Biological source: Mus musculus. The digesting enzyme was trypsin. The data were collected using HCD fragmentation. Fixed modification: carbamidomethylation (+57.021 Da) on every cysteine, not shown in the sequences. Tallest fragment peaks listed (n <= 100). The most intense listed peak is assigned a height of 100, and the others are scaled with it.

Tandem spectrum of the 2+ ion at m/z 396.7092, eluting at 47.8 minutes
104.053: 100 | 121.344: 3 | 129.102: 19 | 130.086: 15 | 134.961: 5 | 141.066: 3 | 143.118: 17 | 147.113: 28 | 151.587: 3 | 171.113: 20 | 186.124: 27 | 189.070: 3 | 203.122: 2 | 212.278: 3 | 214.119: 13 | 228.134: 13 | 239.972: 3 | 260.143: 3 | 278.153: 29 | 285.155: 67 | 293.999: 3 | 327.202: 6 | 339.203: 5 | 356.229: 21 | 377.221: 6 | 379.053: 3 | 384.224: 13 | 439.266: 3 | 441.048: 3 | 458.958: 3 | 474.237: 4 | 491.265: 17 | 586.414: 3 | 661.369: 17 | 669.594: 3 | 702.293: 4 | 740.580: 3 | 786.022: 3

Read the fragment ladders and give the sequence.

Precursor m/z 396.7092, charge 2+, neutral mass 791.404 Da.

y ladder (C-terminus first), start = water + proton (19.018):
y1 147.113: +128.095 = K
y2 278.153: +131.040 = M
y3 377.221: +99.068 = V
y4 491.265: +114.044 = N
y6 661.369: +170.104 = a gap that could be A + V, or G + L/I
What remains between the final y ion and the whole peptide (MH+)? 131.04 = M

That gives M(170.104 Da)NVMK; these steps do not settle the rest.

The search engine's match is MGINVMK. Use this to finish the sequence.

GI weighs 170.106, for the gap of 170.104.
Whole peptide: calculated 791.403 Da, measured 791.404.

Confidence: 99%
Labelled peaks: y1 at 147.113, y2 at 278.153, y3 at 377.221, y4 at 491.265, y6 at 661.369, b2 at 189.070, y1-H2O at 129.102, y1-NH3 at 130.086, y2-H2O at 260.143, y4-NH3 at 474.237, internal GI-CO at 143.118, internal GI at 171.113, internal NV-CO at 186.124, internal NV at 214.119, internal IN at 228.134, internal GIN at 285.155, internal INV at 327.202, internal GINV at 384.224, Imm-M at 104.053